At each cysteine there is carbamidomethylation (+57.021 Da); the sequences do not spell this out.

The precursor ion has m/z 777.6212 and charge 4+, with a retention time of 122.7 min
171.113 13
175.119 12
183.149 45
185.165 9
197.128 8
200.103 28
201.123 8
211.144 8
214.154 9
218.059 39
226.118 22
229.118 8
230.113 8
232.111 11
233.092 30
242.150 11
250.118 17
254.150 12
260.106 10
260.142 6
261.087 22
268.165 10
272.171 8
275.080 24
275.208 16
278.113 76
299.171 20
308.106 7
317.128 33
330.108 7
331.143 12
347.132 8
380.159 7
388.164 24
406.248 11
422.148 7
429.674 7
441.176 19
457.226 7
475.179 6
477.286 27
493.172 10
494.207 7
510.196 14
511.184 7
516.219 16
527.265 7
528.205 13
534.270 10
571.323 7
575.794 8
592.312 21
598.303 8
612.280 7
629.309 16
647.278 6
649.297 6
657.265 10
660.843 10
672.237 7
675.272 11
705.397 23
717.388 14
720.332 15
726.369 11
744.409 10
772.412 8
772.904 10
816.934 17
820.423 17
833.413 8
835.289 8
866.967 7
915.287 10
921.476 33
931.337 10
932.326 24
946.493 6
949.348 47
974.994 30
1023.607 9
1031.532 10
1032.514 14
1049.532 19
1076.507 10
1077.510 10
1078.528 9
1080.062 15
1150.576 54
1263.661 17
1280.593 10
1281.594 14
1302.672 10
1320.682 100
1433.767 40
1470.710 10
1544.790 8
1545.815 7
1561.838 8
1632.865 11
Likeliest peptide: YNYSFCNPIGCVAQIGLTQTDIDAMKK
How sure: 99%
Other contenders: nothing close
Mods: only the fixed ones | Precursor mass error: -0.2 ppm | Taxon: Ruegeria pomeroyi | Measured neutral mass: 3106.456 Da
Identified fragments:
mz,ion
275.208,y2
406.248,y3
477.286,y4
592.312,y5
705.397,y6
820.423,y7
921.476,y8
1049.532,y9
1150.576,y10
575.794,y10(2+)
1263.661,y11
1320.682,y12
660.843,y12(2+)
1433.767,y13
717.388,y13(2+)
1561.838,y14
1632.865,y15
816.934,y15(2+)
946.493,y17(2+)
974.994,y18(2+)
1031.532,y19(2+)
1080.062,y20(2+)
278.113,b2
441.176,b3
528.205,b4
675.272,b5
949.348,b7
1032.514,y9-NH3
1302.672,y12-H2O
1544.790,y14-NH3
772.412,y14-H2O(2+)
772.904,y14-NH3(2+)
260.106,b2-H2O
261.087,b2-NH3
510.196,b4-H2O
511.184,b4-NH3
657.265,b5-H2O
931.337,b7-H2O
932.326,b7-NH3
250.118,a2
647.278,a5
171.113,IG internal
183.149,PI-CO internal
200.103,AQ internal
201.123,DI-CO internal
211.144,PI internal
214.154,QI-CO internal
218.059,GC internal
229.118,DI internal
230.113,TQ internal
242.150,QI internal
260.142,MK internal
268.165,PIG internal
275.080,CN internal
299.171,VAQ internal
308.106,FC internal
317.128,GCV internal
331.143,IGC internal
388.164,GCVA internal
422.148,FCN internal
527.265,PIGCV internal
598.303,PIGCVA internal

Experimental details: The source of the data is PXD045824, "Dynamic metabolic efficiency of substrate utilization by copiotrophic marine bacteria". Organisms in this study: Alteromonas macleodii and Ruegeria pomeroyi DSS-3. Sample details: strain: DSS-3; material: cells; medium: glucose + acetate. Proteins were proteolysed with trypsin. Note that the instrument was Orbitrap Fusion.